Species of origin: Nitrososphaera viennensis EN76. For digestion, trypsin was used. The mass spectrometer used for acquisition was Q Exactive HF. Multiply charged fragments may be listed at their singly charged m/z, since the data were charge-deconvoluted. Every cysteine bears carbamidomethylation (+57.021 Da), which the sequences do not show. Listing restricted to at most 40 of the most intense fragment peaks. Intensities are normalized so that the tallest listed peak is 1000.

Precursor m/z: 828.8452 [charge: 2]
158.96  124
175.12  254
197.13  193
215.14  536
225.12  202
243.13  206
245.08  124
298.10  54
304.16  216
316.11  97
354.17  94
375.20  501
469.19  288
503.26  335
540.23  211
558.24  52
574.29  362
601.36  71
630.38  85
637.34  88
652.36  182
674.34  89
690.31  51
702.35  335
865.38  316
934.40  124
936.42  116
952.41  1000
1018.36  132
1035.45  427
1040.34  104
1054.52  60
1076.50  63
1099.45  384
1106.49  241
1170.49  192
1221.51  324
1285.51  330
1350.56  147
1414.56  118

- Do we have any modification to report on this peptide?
  The answer is yes: oxidation on M6 and dioxidation on M8.

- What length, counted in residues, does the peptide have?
  The peptide has 14 residues.

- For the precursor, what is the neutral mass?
  Evaluating 2 × (m/z − 1.00728) gives 1655.676 Da.

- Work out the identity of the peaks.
  175.12 is y1 | 215.14 is a2 | 225.12 is b2-H2O | 243.13 is b2 | 245.08 is internal ED | 298.10 is internal EDA-H2O | 304.16 is y2 | 316.11 is internal EDA | 354.17 is b3-H2O | 375.20 is y3 | 469.19 is b4-H2O | 503.26 is y4 | 540.23 is b5-H2O | 558.24 is b5 | 574.29 is y5 | 702.35 is y6 | 865.38 is y7 | 934.40 is y8-H2O | 952.41 is y8 | 1035.45 is y9-CH4SO | 1099.45 is y9 | 1106.49 is y10-CH4SO | 1170.49 is y10 | 1221.51 is y11-CH4SO | 1285.51 is y11 | 1350.56 is y12-CH4SO | 1414.56 is y12

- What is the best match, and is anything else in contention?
  1. ELEDAM(+15.99)SM(+31.99)QAQAER (confidence 90%)

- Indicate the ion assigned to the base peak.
  Peak at m/z 952.41, assigned y8: the last 8 residues (SMQAQAER), charge 1+.